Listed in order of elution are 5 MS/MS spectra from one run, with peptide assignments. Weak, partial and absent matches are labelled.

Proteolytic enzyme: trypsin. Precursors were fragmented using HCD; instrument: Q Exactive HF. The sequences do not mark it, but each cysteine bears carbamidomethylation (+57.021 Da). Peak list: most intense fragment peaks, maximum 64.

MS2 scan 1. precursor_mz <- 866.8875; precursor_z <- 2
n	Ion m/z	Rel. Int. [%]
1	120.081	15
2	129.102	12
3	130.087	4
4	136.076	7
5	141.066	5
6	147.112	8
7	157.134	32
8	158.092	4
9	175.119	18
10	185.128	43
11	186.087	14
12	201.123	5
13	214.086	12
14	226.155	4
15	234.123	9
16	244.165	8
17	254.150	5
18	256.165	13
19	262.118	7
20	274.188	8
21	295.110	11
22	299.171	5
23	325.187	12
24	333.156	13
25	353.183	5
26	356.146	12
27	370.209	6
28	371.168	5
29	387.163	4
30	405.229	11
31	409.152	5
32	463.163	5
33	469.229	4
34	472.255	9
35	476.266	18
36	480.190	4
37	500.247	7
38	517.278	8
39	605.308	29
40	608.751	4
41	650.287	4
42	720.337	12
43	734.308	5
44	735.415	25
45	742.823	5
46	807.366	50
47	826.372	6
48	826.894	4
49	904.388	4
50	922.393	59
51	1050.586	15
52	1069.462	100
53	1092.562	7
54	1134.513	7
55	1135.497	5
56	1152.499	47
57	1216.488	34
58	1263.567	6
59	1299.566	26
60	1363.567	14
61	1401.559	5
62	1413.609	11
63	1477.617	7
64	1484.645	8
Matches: no reliable match

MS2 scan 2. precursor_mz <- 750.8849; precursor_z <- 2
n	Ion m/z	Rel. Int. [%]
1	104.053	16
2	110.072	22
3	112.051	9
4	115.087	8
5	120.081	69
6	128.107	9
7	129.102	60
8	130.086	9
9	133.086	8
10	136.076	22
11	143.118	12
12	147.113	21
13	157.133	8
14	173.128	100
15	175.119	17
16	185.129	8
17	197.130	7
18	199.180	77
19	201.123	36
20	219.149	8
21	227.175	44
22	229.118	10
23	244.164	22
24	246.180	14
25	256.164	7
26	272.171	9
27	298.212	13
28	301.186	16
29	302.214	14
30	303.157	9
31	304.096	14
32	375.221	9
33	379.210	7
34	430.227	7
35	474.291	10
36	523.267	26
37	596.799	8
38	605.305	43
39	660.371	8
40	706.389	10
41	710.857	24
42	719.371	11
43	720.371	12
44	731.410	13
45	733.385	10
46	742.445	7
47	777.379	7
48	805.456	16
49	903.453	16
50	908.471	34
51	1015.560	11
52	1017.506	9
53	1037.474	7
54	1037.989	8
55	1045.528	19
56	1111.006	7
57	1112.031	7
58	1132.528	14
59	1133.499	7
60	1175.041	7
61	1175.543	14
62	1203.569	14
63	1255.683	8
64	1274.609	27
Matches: unidentified

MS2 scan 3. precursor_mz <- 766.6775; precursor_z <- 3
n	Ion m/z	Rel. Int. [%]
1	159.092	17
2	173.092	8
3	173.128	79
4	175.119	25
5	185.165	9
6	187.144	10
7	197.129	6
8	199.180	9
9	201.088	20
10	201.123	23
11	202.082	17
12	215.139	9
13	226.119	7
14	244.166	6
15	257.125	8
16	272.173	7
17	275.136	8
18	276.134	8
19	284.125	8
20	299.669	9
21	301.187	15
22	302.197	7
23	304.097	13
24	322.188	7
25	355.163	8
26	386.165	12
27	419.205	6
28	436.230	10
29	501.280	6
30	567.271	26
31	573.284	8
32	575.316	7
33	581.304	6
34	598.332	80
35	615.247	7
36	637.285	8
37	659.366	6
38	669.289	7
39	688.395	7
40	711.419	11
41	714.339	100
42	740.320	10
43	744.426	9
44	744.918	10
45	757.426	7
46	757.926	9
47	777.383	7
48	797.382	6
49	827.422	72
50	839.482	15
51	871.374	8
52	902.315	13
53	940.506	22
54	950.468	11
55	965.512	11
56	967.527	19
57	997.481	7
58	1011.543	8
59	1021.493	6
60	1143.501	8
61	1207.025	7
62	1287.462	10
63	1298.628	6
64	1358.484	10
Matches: unknown

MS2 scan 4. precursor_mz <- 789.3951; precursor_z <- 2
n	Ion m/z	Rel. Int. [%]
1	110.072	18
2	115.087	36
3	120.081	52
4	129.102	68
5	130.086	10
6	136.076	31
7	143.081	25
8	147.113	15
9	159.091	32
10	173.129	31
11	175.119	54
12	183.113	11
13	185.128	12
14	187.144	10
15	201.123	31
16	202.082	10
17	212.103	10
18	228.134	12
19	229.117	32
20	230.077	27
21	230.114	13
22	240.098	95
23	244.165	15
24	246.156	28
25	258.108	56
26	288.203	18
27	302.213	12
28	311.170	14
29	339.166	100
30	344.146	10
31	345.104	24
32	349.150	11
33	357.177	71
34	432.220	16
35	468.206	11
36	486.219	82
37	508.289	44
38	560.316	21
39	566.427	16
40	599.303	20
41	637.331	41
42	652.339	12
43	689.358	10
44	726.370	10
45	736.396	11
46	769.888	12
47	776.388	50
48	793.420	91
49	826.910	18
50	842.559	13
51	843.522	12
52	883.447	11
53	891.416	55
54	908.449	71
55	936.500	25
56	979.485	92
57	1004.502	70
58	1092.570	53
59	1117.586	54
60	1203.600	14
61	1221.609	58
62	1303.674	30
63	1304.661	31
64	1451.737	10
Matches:
#1 (fo)-GATVELADGVEGYLR - fair
#2 GAT(fo)VELADGVEGYLR - speculative
Localization is not certain.
Peaks accounted for, taking the likeliest candidate: [(175.12, "y1"), (288.20, "y2"), (508.29, "y4"), (637.33, "y5"), (736.40, "y6"), (793.42, "y7"), (908.45, "y8"), (979.49, "y9"), (1092.57, "y10"), (1221.61, "y11"), (258.11, "b3"), (357.18, "b4"), (486.22, "b5"), (599.30, "b6"), (776.39, "y7-NH3"), (891.42, "y8-NH3"), (1203.60, "y11-H2O"), (240.10, "b3-H2O"), (339.17, "b4-H2O"), (468.21, "b5-H2O"), (230.11, "a3"), (173.13, "int(TV-CO)"), (183.11, "int(TV-H2O)"), (185.13, "int(LA)"), (201.12, "int(TV)"), (229.12, "int(VE)"), (136.08, "imm(Y)")]

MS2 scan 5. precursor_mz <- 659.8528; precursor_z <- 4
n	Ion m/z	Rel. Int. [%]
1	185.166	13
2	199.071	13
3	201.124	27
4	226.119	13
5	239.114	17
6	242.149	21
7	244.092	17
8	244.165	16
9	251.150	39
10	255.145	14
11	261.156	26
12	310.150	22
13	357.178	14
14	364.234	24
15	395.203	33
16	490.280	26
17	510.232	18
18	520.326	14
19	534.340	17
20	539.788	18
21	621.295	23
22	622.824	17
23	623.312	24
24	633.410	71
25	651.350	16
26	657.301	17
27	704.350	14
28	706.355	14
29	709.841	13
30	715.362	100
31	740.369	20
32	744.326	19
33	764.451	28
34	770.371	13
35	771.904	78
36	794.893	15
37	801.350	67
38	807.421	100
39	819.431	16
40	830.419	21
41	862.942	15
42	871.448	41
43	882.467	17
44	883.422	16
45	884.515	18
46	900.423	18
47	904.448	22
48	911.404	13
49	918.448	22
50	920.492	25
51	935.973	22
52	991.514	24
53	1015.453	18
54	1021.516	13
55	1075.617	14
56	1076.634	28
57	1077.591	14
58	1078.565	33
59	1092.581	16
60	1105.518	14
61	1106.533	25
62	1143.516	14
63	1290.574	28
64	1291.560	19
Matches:
#1 LHILGVMEQAINAPRGDISQ(deam)FAPR at M+2 - tentative
Peaks accounted for: [(490.28, "y4"), (706.36, "y6"), (819.43, "y7"), (622.82, "y11++"), (715.36, "y13++"), (771.90, "y14++"), (807.42, "y15++"), (871.45, "y16++"), (935.97, "y17++"), (251.15, "b2"), (364.23, "b3"), (534.34, "b5"), (633.41, "b6"), (764.45, "b7"), (1092.58, "b10"), (255.15, "y2-NH3"), (862.94, "y16-NH3++"), (651.35, "b12-H2O++"), (201.12, "int(IS)")]